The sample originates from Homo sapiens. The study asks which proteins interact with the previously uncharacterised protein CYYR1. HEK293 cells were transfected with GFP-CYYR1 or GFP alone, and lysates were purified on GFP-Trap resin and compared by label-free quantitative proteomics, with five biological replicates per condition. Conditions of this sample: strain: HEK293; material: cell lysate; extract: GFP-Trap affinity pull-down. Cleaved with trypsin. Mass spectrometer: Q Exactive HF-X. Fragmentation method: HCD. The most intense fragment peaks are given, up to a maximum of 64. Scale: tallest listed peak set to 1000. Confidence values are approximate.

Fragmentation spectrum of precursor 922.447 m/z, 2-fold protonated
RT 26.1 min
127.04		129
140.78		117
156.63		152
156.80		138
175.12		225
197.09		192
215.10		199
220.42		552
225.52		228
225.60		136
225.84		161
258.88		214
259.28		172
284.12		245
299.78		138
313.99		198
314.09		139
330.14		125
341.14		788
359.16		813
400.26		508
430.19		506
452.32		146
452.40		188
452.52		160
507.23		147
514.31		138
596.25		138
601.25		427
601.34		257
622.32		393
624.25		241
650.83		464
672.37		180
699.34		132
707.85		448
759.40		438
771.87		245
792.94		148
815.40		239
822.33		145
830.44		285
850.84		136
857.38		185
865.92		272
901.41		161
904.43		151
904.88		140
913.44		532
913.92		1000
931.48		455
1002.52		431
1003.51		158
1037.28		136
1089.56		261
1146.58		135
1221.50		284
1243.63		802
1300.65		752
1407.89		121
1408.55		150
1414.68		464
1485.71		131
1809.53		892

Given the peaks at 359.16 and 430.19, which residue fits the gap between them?
The gap is 71.03, which matches alanine (A), residue mass 71.04.

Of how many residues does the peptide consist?
20 residues long.

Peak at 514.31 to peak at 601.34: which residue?
The gap equals 87.03 and corresponds to serine (S), which has a residue mass of 87.03.

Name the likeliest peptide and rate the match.
(ac)-ATSGANGPGSATASASNPRK - very high, 99%

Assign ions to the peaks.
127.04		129 ?
140.78		117 ?
156.63		152 ?
156.80		138 ?
175.12		225 ?
197.09		192 b2-H2O
215.10		199 b2
220.42		552 ?
225.52		228 ?
225.60		136 ?
225.84		161 ?
258.88		214 ?
259.28		172 ?
284.12		245 b3-H2O
299.78		138 ?
313.99		198 ?
314.09		139 ?
330.14		125 int(SGAN)
341.14		788 b4-H2O
359.16		813 b4
400.26		508 y3
430.19		506 b5
452.32		146 ?
452.40		188 ?
452.52		160 ?
507.23		147 ?
514.31		138 y4
596.25		138 ?
601.25		427 b7
601.34		257 y5
622.32		393 y13^2+
624.25		241 ?
650.83		464 y14^2+
672.37		180 y6
699.34		132 y15-NH3^2+
707.85		448 y15^2+
759.40		438 y7
771.87		245 y17^2+
792.94		148 ?
815.40		239 y18^2+
822.33		145 ?
830.44		285 y8
850.84		136 ?
857.38		185 ?
865.92		272 y19^2+
901.41		161 ?
904.43		151 ?
904.88		140 ?
913.44		532 precursor-H2O^2+
913.92		1000 precursor-NH3^2+
931.48		455 y9
1002.52		431 y10
1003.51		158 ?
1037.28		136 ?
1089.56		261 y11
1146.58		135 y12
1221.50		284 ?
1243.63		802 y13
1300.65		752 y14
1407.89		121 ?
1408.55		150 ?
1414.68		464 y15
1485.71		131 y16
1809.53		892 ?